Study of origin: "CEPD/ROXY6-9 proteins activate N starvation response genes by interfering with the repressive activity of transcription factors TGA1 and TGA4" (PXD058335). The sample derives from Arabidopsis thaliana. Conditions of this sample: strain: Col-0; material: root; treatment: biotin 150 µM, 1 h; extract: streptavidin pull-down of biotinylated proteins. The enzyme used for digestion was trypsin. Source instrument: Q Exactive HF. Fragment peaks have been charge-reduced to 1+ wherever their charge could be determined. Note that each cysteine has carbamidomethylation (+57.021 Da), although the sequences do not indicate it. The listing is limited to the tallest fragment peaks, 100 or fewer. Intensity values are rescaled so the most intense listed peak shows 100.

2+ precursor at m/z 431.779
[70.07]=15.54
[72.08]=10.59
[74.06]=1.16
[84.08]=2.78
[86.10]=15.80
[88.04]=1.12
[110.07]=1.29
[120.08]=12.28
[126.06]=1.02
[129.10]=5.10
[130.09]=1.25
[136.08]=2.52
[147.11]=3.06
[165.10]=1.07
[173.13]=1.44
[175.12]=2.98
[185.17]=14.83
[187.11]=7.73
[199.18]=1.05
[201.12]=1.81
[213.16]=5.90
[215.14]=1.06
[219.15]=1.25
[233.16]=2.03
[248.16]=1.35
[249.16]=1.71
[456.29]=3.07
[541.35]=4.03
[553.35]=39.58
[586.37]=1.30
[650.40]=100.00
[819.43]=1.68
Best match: VLPPALPR - 90%
Chemical formula: C41H71N11O9
Monoisotopic mass: 861.5436 Da
Cleavages seen: 4 of 7
Measured neutral mass: 861.543 Da
Fragment assignments: 70.07 [imm. P]; 72.08 [imm. V]; 86.10 [imm. L/I]; 175.12 [y1]; 185.17 [a2]; 213.16 [b2]; 456.29 [y4]; 553.35 [y5]; 650.40 [y6]